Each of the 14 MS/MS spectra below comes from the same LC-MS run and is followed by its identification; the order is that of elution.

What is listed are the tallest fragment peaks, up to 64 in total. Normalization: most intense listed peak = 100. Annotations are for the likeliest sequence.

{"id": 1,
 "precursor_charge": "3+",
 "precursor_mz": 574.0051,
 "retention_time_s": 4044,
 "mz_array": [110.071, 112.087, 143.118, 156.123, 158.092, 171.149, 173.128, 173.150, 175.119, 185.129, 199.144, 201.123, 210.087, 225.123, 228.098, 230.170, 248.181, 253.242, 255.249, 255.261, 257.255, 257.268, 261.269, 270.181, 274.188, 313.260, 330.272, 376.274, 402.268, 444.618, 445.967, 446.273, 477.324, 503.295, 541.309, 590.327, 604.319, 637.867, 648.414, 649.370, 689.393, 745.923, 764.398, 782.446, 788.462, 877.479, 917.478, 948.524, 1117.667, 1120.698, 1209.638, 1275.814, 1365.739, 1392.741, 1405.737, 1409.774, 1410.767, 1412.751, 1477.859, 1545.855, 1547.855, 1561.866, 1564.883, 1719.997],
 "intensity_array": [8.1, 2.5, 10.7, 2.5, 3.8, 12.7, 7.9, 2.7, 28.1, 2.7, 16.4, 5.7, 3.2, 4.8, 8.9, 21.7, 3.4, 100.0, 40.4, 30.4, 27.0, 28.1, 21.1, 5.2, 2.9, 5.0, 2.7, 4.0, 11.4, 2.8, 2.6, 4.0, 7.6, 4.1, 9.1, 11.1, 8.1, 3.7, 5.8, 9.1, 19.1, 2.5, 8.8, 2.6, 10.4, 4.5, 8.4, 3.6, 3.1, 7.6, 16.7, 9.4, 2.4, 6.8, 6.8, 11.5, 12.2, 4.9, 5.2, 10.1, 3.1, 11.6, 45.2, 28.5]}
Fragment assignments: 175.12 is y1 +R; 274.19 is y2 +V; 446.27 is y4 +AT; 402.27 is y5^2+ +K[+229.1629]; 1275.81 is y7 +K[+229.1629]D; 917.48 is b6; 637.87 is b7^2+ +K[+229.1629]; 158.09 is y1-NH3; 225.12 is b2-H2O; 1720.00 is parent; 112.09 is immonium R-NH3; 230.17 is whole tag
Likeliest peptide: [+42.0106]-SLSDK[+229.1629]DK[+229.1629]ATVR (prob. 0.90)

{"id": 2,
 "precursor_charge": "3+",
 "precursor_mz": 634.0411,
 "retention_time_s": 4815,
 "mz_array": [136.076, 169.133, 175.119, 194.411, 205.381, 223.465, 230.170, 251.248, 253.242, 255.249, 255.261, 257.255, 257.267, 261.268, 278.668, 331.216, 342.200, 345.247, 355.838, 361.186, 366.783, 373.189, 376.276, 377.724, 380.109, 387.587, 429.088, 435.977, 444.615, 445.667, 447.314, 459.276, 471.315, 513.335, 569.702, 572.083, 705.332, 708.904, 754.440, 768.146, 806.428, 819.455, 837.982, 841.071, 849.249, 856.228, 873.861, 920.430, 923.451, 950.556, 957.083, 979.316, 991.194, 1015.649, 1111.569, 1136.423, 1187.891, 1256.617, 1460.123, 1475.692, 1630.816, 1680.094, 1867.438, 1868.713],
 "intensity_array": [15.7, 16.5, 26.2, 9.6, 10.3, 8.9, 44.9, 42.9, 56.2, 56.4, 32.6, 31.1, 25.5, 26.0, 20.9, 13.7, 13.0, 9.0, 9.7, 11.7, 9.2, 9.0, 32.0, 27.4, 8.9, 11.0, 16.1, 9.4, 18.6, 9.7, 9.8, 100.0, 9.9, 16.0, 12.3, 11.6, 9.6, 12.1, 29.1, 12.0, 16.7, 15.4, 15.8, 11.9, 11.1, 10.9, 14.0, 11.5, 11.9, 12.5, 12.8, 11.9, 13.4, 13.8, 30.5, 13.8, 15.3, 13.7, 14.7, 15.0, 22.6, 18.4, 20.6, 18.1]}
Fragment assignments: 376.28 is y1 +K[+229.1629]; 513.34 is y2 +H; 754.44 is y5 +GPS; 377.72 is y5^2+; 331.22 is b1 +[+229.1629]-T; 459.28 is b2 +Q; 950.56 is b7; 819.46 is b6-H2O; 230.17 is whole tag
Likeliest peptide: [+229.1629]-TQPPPSLPVGPSHK[+229.1629] (prob. 0.90)

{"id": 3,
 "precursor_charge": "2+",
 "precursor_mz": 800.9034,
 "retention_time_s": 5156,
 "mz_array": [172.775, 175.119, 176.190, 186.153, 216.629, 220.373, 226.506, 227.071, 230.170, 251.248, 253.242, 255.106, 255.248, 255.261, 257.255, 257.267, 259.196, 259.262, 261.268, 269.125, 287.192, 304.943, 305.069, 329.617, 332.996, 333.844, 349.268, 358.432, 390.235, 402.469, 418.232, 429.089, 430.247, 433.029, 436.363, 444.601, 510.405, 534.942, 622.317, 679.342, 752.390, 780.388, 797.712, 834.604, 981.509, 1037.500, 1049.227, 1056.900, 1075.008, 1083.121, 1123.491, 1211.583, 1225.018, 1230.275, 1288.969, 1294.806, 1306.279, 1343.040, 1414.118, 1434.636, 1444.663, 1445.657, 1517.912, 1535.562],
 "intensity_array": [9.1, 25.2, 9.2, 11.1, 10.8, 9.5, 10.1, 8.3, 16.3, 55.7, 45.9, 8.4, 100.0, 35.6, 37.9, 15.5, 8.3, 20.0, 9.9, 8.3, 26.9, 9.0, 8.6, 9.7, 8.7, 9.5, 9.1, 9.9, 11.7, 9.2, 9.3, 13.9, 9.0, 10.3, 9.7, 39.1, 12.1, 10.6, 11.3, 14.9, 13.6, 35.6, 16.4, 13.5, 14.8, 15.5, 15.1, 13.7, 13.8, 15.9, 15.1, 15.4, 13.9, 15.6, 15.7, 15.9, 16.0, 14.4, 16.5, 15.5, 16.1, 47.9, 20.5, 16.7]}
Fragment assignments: 175.12 is y1 +R; 287.19 is b1 +[+229.1629]-G; 418.23 is b2 +M; 622.32 is b4 +FG; 679.34 is b5 +G; 780.39 is b6 +T; 1211.58 is b11; 259.20 is a1; 390.24 is a2; 752.39 is a6; 230.17 is whole tag
Likeliest peptide: [+229.1629]-GMFGGTISSSGSQR (prob. 0.90)

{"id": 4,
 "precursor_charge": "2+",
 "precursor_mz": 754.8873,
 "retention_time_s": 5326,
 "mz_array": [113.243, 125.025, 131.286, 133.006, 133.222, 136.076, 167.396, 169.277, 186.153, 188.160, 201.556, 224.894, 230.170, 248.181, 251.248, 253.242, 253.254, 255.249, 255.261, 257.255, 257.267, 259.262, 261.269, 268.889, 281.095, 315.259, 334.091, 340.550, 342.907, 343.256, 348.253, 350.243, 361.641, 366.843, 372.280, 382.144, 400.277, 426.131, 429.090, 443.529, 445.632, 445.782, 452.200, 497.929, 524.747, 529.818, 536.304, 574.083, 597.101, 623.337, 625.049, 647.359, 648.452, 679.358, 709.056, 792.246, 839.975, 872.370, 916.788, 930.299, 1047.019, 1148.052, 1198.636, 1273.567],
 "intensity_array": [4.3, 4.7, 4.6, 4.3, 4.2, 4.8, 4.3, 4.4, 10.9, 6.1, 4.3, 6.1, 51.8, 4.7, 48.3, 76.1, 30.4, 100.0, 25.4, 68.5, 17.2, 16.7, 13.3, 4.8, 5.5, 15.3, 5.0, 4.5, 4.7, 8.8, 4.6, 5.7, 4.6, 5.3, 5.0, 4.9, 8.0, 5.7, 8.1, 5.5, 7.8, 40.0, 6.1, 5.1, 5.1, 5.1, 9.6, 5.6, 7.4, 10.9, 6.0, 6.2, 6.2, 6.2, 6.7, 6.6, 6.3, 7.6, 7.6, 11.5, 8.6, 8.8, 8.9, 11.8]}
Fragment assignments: 536.30 is y2 +C[+57.0215]K[+229.1629]; 623.34 is y3 +S; 343.26 is b1 +[+229.1629]-I; 400.28 is b2 +G; 315.26 is a1; 372.28 is a2; 136.08 is immonium Y; 230.17 is whole tag
Likeliest peptide: [+229.1629]-IGYC[+57.0215]YSC[+57.0215]K[+229.1629] (prob. 0.90)

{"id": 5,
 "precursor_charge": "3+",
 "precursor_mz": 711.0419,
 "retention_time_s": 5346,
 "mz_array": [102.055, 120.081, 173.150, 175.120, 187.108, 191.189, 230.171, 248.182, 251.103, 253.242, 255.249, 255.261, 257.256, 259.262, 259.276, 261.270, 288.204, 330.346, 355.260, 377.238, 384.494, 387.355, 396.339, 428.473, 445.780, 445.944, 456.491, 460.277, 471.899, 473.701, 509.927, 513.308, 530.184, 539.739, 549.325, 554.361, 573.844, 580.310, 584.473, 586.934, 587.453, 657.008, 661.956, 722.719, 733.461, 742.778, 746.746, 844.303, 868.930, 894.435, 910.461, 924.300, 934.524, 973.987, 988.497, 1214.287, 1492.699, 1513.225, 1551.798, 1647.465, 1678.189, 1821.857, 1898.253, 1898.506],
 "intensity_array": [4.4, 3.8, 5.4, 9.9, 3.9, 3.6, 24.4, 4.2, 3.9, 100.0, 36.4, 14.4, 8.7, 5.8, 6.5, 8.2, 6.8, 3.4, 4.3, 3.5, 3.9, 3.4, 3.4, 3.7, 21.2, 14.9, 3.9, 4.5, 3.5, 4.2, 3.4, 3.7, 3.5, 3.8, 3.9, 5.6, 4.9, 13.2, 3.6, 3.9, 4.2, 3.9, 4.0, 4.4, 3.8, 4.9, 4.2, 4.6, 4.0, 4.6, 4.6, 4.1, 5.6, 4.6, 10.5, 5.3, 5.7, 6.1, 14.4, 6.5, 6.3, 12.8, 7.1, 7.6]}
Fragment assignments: 175.12 is y1 +R; 288.20 is y2 +I; 580.31 is y4 +YE; 377.24 is b1 +[+229.1629]-F; 549.33 is b3 +TA; 894.44 is b6 +EES; 1551.80 is b10; 868.93 is y13-H2O^2+; 460.28 is b2-H2O; 102.06 is immonium E; 120.08 is immonium F; 230.17 is whole tag
Likeliest peptide: [+229.1629]-FTAEESK[+229.1629]GQDYEIR (prob. 0.90)

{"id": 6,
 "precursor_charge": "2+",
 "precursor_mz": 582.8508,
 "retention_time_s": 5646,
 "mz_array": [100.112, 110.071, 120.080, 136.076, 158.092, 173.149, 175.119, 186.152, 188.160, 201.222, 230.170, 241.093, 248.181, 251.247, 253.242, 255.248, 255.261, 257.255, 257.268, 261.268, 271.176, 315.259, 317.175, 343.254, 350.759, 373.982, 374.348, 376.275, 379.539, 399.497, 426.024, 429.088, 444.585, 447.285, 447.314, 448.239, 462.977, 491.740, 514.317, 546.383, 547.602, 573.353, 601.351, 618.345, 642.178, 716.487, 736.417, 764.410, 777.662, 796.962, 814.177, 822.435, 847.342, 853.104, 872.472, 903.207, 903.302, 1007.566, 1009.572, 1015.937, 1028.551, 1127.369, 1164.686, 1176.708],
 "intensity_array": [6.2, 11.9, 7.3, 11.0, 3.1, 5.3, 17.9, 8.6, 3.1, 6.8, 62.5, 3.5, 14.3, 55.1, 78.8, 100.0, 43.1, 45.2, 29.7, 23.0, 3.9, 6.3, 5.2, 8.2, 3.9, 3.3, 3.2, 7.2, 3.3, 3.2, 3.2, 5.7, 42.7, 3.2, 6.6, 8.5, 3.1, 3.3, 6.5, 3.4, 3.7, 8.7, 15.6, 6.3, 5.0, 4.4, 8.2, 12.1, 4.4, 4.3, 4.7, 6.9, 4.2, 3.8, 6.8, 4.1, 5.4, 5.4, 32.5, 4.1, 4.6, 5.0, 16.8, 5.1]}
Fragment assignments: 175.12 is y1 +R; 822.44 is y7; 343.25 is b1 +[+229.1629]-I; 514.32 is b3 +GN; 601.35 is b4 +S; 764.41 is b5 +Y; 158.09 is y1-NH3; 271.18 is y2-NH3; 315.26 is a1; 573.35 is a4; 736.42 is a5; 1164.69 is parent; 136.08 is immonium Y; 230.17 is whole tag
Likeliest peptide: [+229.1629]-IGNSYIIR (prob. 0.90)

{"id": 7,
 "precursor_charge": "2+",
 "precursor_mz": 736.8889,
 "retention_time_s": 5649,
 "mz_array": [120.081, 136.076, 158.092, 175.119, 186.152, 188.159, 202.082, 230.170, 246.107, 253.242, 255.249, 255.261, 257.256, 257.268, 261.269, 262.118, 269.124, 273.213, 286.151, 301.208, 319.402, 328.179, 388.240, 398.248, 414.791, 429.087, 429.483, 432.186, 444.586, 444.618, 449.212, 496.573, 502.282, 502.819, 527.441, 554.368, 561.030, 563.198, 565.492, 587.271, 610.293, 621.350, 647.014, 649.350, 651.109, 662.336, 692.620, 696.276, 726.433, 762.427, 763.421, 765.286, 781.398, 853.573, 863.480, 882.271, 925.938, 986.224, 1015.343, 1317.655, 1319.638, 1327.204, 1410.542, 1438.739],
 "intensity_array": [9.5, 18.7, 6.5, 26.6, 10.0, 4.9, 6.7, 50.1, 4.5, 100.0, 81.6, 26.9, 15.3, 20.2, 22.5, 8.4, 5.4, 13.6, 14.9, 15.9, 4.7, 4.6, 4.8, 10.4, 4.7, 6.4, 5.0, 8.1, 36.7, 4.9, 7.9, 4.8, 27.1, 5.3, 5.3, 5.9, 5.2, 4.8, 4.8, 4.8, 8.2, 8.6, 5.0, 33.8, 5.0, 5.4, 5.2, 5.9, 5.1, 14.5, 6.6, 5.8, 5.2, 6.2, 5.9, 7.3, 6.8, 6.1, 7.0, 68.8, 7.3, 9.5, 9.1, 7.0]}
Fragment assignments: 175.12 is y1 +R; 610.29 is y5; 301.21 is b1 +[+229.1629]-A; 388.24 is b2 +S; 502.28 is b3 +N; 649.35 is b4 +F; 762.43 is b5 +L; 863.48 is b6 +T; 158.09 is y1-NH3; 286.15 is y2-NH3; 449.21 is y3-NH3; 273.21 is a1; 246.11 is internal TSG; 120.08 is immonium F; 136.08 is immonium Y; 230.17 is whole tag
Likeliest peptide: [+229.1629]-ASNFLTSGYQR (prob. 0.99)

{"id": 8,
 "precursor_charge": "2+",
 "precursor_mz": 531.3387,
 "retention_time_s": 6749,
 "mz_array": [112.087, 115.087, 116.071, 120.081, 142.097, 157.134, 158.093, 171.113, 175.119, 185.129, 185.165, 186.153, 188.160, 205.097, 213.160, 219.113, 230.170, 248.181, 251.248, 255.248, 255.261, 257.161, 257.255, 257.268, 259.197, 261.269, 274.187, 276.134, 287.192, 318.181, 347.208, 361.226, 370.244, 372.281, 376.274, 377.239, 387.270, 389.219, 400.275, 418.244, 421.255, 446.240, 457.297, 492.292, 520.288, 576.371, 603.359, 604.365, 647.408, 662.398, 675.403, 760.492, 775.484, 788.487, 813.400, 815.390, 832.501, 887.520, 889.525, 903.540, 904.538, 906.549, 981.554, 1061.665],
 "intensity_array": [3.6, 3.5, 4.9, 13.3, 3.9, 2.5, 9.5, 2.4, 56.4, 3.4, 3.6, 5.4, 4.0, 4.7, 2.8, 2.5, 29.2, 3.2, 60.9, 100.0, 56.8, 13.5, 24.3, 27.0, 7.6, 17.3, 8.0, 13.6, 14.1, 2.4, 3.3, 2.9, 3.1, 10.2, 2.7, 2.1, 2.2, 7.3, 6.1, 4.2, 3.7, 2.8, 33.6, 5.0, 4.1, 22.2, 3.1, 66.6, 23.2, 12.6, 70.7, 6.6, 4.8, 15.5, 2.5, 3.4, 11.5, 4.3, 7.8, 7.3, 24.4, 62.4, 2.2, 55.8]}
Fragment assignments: 175.12 is y1 +R; 274.19 is y2 +V; 387.27 is y3 +I; 662.40 is y6 +GFA; 775.48 is y7 +I; 287.19 is b1 +[+229.1629]-G; 400.28 is b2 +I; 457.30 is b3 +G; 604.37 is b4 +F; 675.40 is b5 +A; 788.49 is b6 +I; 158.09 is y1-NH3; 257.16 is y2-NH3; 370.24 is y3-NH3; 259.20 is a1; 372.28 is a2; 576.37 is a4; 647.41 is a5; 760.49 is a6; 1061.67 is parent; 276.13 is internal GFA; 318.18 is internal IGF; 389.22 is internal IGFA; 112.09 is immonium R-NH3; 120.08 is immonium F; 230.17 is whole tag
Likeliest peptide: [+229.1629]-GIGFAIVR (prob. 0.99)

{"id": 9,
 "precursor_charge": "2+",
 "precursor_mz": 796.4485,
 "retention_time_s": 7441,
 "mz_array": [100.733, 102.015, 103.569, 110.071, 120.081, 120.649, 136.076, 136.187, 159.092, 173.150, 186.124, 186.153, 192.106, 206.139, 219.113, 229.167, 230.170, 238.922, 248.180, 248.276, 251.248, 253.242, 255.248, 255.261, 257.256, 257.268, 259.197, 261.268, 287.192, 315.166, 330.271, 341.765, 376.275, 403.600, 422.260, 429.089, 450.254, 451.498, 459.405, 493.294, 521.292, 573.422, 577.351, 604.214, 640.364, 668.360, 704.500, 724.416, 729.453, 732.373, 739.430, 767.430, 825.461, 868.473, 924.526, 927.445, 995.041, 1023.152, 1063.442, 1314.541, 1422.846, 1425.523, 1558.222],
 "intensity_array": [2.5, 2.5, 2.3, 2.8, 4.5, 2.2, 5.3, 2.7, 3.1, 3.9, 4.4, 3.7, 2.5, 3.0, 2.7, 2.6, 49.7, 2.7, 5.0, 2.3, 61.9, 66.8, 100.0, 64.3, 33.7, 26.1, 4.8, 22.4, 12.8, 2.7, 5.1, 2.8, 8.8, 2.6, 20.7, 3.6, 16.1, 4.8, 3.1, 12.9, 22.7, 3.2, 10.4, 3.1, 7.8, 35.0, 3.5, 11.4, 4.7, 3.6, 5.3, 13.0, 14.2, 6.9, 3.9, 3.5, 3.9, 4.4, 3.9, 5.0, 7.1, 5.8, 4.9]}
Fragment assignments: 376.28 is y1 +K[+229.1629]; 577.35 is y3 +SN; 724.42 is y4 +F; 825.46 is y5 +T; 924.53 is y6 +V; 287.19 is b1 +[+229.1629]-G; 450.25 is b2 +Y; 521.29 is b3 +A; 668.36 is b4 +F; 767.43 is b5 +V; 868.47 is b6 +T; 259.20 is a1; 422.26 is a2; 493.29 is a3; 640.36 is a4; 739.43 is a5; 120.08 is immonium F; 136.08 is immonium Y; 230.17 is whole tag
Likeliest peptide: [+229.1629]-GYAFVTFSNK[+229.1629] (prob. 0.99)

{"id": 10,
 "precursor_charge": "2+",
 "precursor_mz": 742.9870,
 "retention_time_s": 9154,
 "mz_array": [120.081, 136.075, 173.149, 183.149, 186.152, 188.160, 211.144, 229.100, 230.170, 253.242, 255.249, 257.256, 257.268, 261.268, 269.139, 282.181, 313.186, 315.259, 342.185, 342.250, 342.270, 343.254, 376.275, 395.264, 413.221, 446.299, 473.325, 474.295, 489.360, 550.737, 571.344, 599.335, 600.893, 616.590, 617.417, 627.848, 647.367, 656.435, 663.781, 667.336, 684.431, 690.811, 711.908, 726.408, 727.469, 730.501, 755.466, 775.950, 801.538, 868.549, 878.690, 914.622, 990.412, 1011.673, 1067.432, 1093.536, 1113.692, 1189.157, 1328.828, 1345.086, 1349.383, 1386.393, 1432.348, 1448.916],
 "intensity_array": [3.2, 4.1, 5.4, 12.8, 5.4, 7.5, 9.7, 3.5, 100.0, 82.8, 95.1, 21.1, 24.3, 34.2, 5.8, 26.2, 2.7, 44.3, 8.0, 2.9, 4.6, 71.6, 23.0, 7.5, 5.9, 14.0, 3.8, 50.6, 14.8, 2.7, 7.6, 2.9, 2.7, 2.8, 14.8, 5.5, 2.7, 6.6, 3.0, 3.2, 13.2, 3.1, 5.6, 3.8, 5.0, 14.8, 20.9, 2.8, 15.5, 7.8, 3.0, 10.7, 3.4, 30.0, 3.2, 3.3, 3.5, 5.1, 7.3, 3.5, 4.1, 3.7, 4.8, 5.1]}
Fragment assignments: 376.28 is y1 +K[+229.1629]; 489.36 is y2 +L; 617.42 is y3 +Q; 730.50 is y4 +I; 801.54 is y5 +A; 914.62 is y6 +I; 1011.67 is y7 +P; 343.25 is b1 +[+229.1629]-L; 474.30 is b2 +M; 571.34 is b3 +P; 684.43 is b4 +I; 755.47 is b5 +A; 868.55 is b6 +I; 315.26 is a1; 446.30 is a2; 656.44 is a4; 727.47 is a5; 282.18 is internal PIA; 313.19 is internal AIQ; 342.19 is internal MPI; 395.26 is internal PIAI; 413.22 is internal MPIA; 230.17 is whole tag
Likeliest peptide: [+229.1629]-LMPIAIQLK[+229.1629] (prob. 0.99)

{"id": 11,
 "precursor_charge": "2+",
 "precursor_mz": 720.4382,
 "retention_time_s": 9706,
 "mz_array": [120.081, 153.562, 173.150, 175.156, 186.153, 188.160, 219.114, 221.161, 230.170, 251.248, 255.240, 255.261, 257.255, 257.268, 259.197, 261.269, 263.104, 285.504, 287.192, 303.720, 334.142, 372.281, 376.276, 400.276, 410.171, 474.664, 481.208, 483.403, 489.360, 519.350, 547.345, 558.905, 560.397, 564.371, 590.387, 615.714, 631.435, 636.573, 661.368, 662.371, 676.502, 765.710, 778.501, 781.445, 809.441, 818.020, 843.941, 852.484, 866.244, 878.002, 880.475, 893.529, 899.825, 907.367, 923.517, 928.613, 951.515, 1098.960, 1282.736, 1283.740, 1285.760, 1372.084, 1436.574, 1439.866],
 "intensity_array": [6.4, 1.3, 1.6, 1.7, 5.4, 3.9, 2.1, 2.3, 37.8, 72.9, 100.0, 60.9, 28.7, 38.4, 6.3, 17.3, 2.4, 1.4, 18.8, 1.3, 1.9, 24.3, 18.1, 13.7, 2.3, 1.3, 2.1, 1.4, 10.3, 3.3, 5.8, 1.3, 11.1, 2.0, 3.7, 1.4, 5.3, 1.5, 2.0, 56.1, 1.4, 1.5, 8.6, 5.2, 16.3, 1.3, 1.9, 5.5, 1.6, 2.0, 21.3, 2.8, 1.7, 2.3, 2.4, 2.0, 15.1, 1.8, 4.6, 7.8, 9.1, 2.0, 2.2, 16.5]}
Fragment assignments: 376.28 is y1 +K[+229.1629]; 489.36 is y2 +L; 560.40 is y3 +A; 631.44 is y4 +A; 778.50 is y5 +F; 893.53 is y6 +D; 287.19 is b1 +[+229.1629]-G; 400.28 is b2 +I; 547.35 is b3 +F; 662.37 is b4 +D; 809.44 is b5 +F; 880.48 is b6 +A; 951.52 is b7 +A; 259.20 is a1; 372.28 is a2; 519.35 is a3; 781.45 is a5; 852.48 is a6; 923.52 is a7; 1439.87 is parent; 334.14 is internal DFA; 410.17 is internal FDF; 481.21 is internal FDFA; 120.08 is immonium F; 230.17 is whole tag
Likeliest peptide: [+229.1629]-GIFDFAALK[+229.1629] (prob. 0.99)

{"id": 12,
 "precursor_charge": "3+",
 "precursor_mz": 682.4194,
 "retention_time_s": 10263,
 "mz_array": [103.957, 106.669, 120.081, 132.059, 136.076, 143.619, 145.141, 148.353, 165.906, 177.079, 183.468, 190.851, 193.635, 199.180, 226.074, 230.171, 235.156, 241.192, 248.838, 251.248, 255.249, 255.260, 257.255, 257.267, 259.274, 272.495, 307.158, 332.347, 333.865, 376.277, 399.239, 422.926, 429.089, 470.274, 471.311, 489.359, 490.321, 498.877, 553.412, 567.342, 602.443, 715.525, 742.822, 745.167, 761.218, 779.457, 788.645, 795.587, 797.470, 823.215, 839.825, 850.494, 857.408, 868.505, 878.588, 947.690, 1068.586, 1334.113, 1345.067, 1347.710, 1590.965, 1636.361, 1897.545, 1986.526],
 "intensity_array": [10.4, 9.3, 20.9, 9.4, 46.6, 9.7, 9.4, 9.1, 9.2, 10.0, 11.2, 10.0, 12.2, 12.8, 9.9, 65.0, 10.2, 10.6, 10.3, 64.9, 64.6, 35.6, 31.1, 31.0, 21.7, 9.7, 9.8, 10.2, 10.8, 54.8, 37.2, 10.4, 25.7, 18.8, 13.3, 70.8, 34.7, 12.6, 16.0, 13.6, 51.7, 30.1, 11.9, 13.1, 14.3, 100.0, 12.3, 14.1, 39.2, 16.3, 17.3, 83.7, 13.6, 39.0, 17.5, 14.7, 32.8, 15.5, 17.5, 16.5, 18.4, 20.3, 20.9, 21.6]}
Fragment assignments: 376.28 is y1 +K[+229.1629]; 489.36 is y2 +L; 602.44 is y3 +I; 715.53 is y4 +L; 878.59 is y5 +Y; 471.31 is b2 +[+229.1629]-LQ; 797.47 is b6; 868.51 is b7 +A; 1068.59 is b9 +AE; 779.46 is b6-H2O; 850.49 is b7-H2O; 136.08 is immonium Y; 230.17 is whole tag
Likeliest peptide: [+229.1629]-LQGPATAAEVYLILK[+229.1629] (prob. 0.99)

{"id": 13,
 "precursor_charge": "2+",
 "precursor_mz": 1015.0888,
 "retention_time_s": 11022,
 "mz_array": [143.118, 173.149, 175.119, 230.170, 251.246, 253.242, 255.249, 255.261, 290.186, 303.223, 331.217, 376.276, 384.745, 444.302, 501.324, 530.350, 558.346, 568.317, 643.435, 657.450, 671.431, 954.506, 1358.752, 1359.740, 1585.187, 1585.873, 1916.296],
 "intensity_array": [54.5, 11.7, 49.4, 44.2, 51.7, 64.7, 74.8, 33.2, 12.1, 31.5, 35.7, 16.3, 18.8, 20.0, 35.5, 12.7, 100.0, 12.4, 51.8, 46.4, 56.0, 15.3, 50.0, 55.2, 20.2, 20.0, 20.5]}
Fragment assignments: 175.12 is y1 +R; 954.51 is y8; 1358.75 is y12; 1585.87 is y15 +GGI; 331.22 is b1 +[+229.1629]-T; 444.30 is b2 +L; 501.32 is b3 +G; 558.35 is b4 +G; 671.43 is b5 +I; 303.22 is a1; 530.35 is a4; 643.44 is a5; 568.32 is internal PPPIY; 230.17 is whole tag
Likeliest peptide: [+229.1629]-TLGGIPPPIYFGALIDR (prob. 0.90)

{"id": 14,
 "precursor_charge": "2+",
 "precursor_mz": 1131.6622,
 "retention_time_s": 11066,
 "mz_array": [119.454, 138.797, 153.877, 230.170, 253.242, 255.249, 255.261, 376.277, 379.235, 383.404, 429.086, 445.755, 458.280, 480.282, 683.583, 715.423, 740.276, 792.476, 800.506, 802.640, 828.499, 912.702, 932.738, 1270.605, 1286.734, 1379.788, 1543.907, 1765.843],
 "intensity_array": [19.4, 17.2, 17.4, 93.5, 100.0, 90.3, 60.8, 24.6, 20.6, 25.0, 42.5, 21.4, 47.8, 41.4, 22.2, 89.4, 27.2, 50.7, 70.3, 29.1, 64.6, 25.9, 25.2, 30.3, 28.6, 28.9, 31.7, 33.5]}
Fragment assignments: 376.28 is y1 +K[+229.1629]; 792.48 is y5; 458.28 is b2 +[+229.1629]-LD; 715.42 is b5 +LSG; 828.50 is b6 +I; 800.51 is a6; 379.24 is internal PPIA; 480.28 is internal PPIAT; 230.17 is whole tag
Likeliest peptide: [+229.1629]-LDLSGIYPPIATPFTAK[+229.1629] (prob. 0.90)

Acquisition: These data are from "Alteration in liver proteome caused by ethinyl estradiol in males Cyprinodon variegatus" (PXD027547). Organism(s): Cyprinodon variegatus. Recorded for this sample: run type: fraction series; material: liver; sex: male; TMT mix: 5 ethinyl estradiol 100 ng/L pools and 5 solvent control (DMSO) pools; time: 7 days exposure. Proteins were proteolysed with trypsin. Data acquired on LTQ Orbitrap Elite.